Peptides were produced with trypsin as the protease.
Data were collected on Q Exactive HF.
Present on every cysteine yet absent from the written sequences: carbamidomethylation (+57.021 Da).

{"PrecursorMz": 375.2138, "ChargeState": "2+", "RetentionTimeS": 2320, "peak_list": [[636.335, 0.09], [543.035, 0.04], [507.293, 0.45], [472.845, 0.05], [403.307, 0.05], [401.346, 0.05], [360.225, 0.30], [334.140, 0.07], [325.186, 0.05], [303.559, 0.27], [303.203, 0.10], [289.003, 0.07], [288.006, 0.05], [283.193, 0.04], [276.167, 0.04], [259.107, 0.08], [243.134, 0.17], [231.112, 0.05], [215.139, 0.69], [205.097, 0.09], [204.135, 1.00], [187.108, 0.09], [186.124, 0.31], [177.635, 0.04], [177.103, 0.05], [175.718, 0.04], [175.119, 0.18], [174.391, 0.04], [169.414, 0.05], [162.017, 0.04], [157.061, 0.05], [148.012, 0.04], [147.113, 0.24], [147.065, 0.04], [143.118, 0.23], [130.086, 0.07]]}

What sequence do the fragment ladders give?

The uncharged mass of the precursor at m/z 375.2138 (2+) is 748.413 Da.

y series from the C-terminal end, starting value H2O + H+ (19.018):
y1 147.113: +128.095 = K
y2 204.135: +57.022 = G
y3 303.203: +99.068 = V
y4 360.225: +57.022 = G
y5 507.293: +147.068 = F
y6 636.335: +129.042 = E
Mass difference, last y ion to MH+: 113.09 = L/I

The matching sequence is LEFGVGK, which has a calculated mass of 748.412 Da. The ladders do not distinguish L from I.

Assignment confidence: 0.99
Peak assignments: 130.086 (y_1-NH3), 147.113 (y_1), 177.103 (internal FG-CO), 186.124 (y_2-H2O), 187.108 (y_2-NH3), 204.135 (y_2), 205.097 (internal FG), 215.139 (a_2), 243.134 (b_2), 303.203 (y_3), 334.140 (internal EFG), 360.225 (y_4), 507.293 (y_5), 636.335 (y_6)